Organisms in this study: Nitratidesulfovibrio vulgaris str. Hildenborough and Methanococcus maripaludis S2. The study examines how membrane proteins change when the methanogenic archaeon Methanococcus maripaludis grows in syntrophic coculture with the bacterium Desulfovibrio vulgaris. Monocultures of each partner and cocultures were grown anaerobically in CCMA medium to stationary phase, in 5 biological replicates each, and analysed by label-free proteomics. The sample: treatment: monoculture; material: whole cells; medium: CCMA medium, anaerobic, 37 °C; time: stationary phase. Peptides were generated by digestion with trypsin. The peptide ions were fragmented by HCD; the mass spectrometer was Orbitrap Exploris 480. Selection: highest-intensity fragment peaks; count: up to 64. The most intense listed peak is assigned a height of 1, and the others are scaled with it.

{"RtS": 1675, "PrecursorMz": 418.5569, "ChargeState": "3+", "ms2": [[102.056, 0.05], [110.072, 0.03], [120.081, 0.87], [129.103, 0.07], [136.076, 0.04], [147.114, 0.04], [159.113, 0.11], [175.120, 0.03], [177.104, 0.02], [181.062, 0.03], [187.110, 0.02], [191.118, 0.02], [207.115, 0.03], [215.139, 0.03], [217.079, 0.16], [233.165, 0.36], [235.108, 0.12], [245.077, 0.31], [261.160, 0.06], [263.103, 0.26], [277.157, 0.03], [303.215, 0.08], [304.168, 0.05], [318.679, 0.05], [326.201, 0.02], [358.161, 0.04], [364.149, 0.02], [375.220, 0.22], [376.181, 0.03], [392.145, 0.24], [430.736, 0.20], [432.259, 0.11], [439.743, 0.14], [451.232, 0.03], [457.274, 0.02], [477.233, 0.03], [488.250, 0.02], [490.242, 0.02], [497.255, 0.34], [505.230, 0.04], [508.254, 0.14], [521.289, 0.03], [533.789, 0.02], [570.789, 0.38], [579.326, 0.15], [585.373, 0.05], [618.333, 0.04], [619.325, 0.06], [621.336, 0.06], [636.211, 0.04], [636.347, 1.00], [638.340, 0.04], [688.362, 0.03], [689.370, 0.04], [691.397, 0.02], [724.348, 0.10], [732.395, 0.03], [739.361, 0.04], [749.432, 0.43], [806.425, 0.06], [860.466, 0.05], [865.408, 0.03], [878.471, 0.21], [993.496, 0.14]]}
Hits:
1. LFDELGFERK (very strong, 99%)
Calculated mass: 1252.6452 Da
Bond coverage: 9 of 9
From protein: Alanine--tRNA ligase (alaS, P61710)
Protein positions: 11-20
Residues whose order the peaks leave open: none
Labelled peaks: 147.114: y1, 303.215: y2, 432.259: y3, 579.326: y4, 636.347: y5, 318.679: y5^2+, 749.432: y6, 375.220: y6^2+, 878.471: y7, 439.743: y7^2+, 993.496: y8, 497.255: y8^2+, 570.789: y9^2+, 261.160: b2, 505.230: b4, 129.103: y1-H2O, 618.333: y5-H2O, 619.325: y5-NH3, 860.466: y7-H2O, 430.736: y7-H2O^2+, 488.250: y8-H2O^2+, 233.165: a2, 477.233: a4, 235.108: internal FD-CO, 245.077: internal DE, 263.103: internal FD, 358.161: internal DEL, 392.145: internal FDE, 490.242: internal GFER, 102.056: imm(E), 120.081: imm(F)